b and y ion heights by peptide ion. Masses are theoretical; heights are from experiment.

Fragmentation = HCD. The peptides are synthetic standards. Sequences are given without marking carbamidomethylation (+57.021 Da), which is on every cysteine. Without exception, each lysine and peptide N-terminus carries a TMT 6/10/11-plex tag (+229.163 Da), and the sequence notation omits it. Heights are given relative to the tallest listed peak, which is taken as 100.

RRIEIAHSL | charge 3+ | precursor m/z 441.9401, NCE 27
110.071 13 (imm. H) | 132.102 7 (y1) | 219.134 41 (y2) | 271.690 2 (b2^2) |
356.193 2 (y3) | 392.753 6 (b4^2) | 449.295 3 (b5^2) | 484.814 39 (b6^2) |
553.343 100 (b7^2) | 596.859 13 (b8^2)

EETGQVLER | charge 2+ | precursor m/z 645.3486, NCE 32
175.119 100 (y1) | 304.162 6 (y2) | 359.213 28 (b1) | 417.246 5 (y3) |
488.255 27 (b2) | 516.314 4 (y4) | 589.303 13 (b3) | 646.325 13 (b4) |
701.394 11 (y6) | 774.383 52 (b5) | 802.442 23 (y7) | 873.452 47 (b6) |
931.484 20 (y8) | 986.536 21 (b7) | 1115.578 33 (b8)

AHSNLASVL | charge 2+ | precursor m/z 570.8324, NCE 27
132.102 2 (y1) | 231.170 12 (y2) | 318.202 5 (y3) | 320.174 19 (b4^2) |
376.716 65 (b5^2) | 412.235 91 (b6^2) | 455.751 100 (b7^2) | 505.285 14 (b8^2) |
639.341 5 (b4) | 752.425 9 (b5) | 823.462 19 (b6) | 910.494 12 (b7)

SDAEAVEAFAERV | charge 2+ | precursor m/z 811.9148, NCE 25
274.187 42 (y2) | 317.202 17 (b1) | 432.229 100 (b2) | 503.266 17 (b3) |
632.309 50 (b4) | 692.373 67 (y6) | 703.346 17 (b5) | 753.375 83 (b12^2) |
802.414 50 (b6) | 821.415 17 (y7) | 920.484 17 (y8) | 931.457 75 (b7) |
991.521 42 (y9) | 1002.494 25 (b8) | 1120.563 17 (y10) | 1191.600 67 (y11) |
1349.642 25 (b11)

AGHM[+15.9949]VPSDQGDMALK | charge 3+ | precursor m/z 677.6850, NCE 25
248.147 7 (b3^2) | 321.665 51 (b4^2) | 346.222 2 (y4^2) | 358.229 1 (b2) |
371.199 50 (b5^2) | 376.276 64 (y1) | 419.726 4 (b6^2) | 463.242 5 (b7^2) |
489.360 71 (y2) | 495.288 22 (b3) | 496.276 6 (y7^2) | 520.755 36 (b8^2) |
553.789 3 (y8^2) | 560.397 63 (y3) | 584.785 26 (b9^2) | 613.295 13 (b10^2) |
642.323 19 (b4) | 645.832 100 (y10^2) | 670.809 60 (b11^2) | 691.437 32 (y4) |
695.366 7 (y11^2) | 736.329 29 (b12^2) | 741.392 70 (b5) | 771.848 35 (b13^2) |
806.464 15 (y5) | 828.390 10 (b14^2) | 863.486 35 (y6) | 991.544 15 (y7) |
1040.503 6 (b8) | 1106.571 6 (y8) | 1168.562 2 (b9) | 1193.603 6 (y9) |
1290.656 24 (y10) | 1340.610 2 (b11)

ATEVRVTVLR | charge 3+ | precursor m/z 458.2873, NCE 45
175.119 100 (y1) | 288.203 13 (y2) | 301.207 36 (b1) | 372.248 3 (y6^2) |
387.271 12 (y3) | 393.737 23 (b5^2) | 402.255 42 (b2) | 421.782 17 (y7^2) |
443.271 4 (b6^2) | 488.319 33 (y4) | 493.795 10 (b7^2) | 531.298 72 (b3) |
536.827 2 (y9^2) | 587.388 31 (y5) | 599.871 1 (b9^2) | 630.366 13 (b4) |
885.536 1 (b6) | 986.583 1 (b7)

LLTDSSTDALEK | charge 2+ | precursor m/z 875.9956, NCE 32
343.254 98 (b1) | 376.276 83 (y1) | 456.338 65 (b2) | 505.318 39 (y2) |
557.386 25 (b3) | 618.402 21 (y3) | 672.413 100 (b4) | 689.440 86 (y4) |
759.445 14 (b5) | 804.466 15 (y5) | 846.477 11 (b6) | 905.514 12 (y6) |
947.525 6 (b7) | 992.546 13 (y7) | 1062.552 51 (b8) | 1079.578 51 (y8) |
1133.589 16 (b9) | 1194.605 15 (y9) | 1246.673 13 (b10) | 1295.653 27 (y10) |
1375.715 15 (b11) | 1408.737 24 (y11)